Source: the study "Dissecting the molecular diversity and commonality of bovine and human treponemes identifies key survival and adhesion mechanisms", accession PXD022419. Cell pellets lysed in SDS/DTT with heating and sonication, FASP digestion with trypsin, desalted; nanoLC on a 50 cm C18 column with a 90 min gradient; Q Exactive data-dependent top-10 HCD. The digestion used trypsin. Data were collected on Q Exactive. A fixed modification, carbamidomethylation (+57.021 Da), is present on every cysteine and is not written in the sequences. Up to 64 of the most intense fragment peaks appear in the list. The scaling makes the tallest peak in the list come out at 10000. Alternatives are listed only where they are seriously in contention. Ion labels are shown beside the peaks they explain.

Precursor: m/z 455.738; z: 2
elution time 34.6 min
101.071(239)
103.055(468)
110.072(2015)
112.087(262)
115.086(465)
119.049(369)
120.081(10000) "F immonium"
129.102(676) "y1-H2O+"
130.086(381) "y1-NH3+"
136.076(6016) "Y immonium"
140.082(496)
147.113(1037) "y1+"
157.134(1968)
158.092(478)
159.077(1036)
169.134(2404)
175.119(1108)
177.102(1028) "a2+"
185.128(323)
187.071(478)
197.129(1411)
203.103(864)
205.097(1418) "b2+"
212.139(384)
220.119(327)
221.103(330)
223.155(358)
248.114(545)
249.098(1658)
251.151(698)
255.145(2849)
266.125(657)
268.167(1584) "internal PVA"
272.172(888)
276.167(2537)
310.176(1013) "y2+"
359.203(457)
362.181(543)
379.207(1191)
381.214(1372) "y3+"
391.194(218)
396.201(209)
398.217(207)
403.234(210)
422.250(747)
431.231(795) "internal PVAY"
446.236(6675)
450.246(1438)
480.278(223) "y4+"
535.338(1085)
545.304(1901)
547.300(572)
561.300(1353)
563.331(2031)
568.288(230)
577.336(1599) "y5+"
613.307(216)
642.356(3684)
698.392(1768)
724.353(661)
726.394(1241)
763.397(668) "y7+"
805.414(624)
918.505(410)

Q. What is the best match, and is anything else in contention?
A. FGEPVAYK
Confidence in the match: 0.99
Close rivals: -
Probably co-isolated: AIQHLYPVSSPR/3 at m/z 456.59, with y1+ 175.12, b2+ 185.13, y2+ 272.17, y3+ 359.20, y4+ 446.24, b4+ 450.25, y5+ 545.30, b5+ 563.33, y6+ 642.36, b6+ 726.39, y8+ 918.51